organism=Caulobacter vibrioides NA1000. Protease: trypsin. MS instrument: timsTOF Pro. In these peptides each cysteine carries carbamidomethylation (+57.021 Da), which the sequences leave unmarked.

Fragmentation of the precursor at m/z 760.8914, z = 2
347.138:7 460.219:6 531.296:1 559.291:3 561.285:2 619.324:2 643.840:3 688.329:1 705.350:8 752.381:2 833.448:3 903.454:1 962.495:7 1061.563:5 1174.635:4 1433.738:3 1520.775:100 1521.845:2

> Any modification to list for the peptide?
Modifications to report: none.

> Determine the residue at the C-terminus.
Arginine, R.

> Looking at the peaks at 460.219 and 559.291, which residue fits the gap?
Taking the difference yields 99.072, in agreement with valine (V), residue mass 99.068.

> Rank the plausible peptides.
SMQIVEKSGEGLSR
Chance of being right: 0.99
Competing matches: none close

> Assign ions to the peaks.
705.350 (y7+); 833.448 (y8+); 962.495 (y9+); 1061.563 (y10+); 1174.635 (y11+); 1433.738 (y13+); 347.138 (b3+); 460.219 (b4+); 559.291 (b5+); 688.329 (b6+); 903.454 (b8+); 531.296 (a5+); 752.381 (parent-NH3++); 1520.775 (parent+)

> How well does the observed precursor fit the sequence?
Using the theoretical m/z of 760.8905, one obtains an error of +1.2 ppm.

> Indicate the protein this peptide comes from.
Trigger factor (tig, A0A290MI45), residues 2 to 15 (not unique: other genes encoding it, 1).